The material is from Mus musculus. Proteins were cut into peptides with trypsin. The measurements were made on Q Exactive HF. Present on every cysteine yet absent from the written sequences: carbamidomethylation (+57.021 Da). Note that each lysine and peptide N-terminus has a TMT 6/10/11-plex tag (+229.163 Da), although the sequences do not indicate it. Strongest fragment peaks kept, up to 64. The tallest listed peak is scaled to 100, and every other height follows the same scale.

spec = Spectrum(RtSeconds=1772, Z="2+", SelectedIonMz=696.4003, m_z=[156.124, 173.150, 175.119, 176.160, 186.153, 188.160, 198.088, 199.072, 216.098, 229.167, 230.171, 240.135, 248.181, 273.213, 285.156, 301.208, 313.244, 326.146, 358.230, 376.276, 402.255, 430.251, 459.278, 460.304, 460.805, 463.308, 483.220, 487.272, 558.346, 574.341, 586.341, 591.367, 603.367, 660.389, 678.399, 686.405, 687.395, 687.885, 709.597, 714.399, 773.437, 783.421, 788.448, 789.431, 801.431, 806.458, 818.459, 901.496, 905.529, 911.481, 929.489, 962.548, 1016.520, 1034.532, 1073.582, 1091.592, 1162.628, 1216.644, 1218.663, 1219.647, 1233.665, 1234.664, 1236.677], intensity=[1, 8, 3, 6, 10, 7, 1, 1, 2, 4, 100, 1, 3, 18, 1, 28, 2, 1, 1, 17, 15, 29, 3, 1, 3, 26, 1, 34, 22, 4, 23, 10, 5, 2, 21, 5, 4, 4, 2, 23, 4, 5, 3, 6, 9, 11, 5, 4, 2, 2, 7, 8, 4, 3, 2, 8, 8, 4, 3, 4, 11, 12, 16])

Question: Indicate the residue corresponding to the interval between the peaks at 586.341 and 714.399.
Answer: The spacing comes out at 128.058. That corresponds to glutamine (Q), residue mass 128.059.

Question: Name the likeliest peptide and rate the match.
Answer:
1) AEGVQSQSK	almost certain, 99%

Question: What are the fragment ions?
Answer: 198.088 [int. QS-H2O], 216.098 [int. QS], 230.171 [cleaved tag], 273.213 [a1], 285.156 [int. GVQ], 301.208 [b1], 376.276 [y1], 402.255 [a2], 430.251 [b2], 459.278 [a3], 463.308 [y2], 487.272 [b3], 558.346 [a4], 574.341 [y3-NH3], 586.341 [b4], 591.367 [y3], 660.389 [y4-H2O], 678.399 [y4], 686.405 [a5], 687.395 [precursor-H2O++], 687.885 [precursor-NH3++], 714.399 [b5], 773.437 [a6], 783.421 [b6-H2O], 788.448 [y5-H2O], 789.431 [y5-NH3], 801.431 [b6], 806.458 [y5], 901.496 [a7], 905.529 [y6], 911.481 [b7-H2O], 929.489 [b7], 962.548 [y7], 1016.520 [b8], 1073.582 [y8-H2O], 1091.592 [y8]

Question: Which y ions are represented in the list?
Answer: y1, y2, y3, y4, y5, y6, y7 and y8.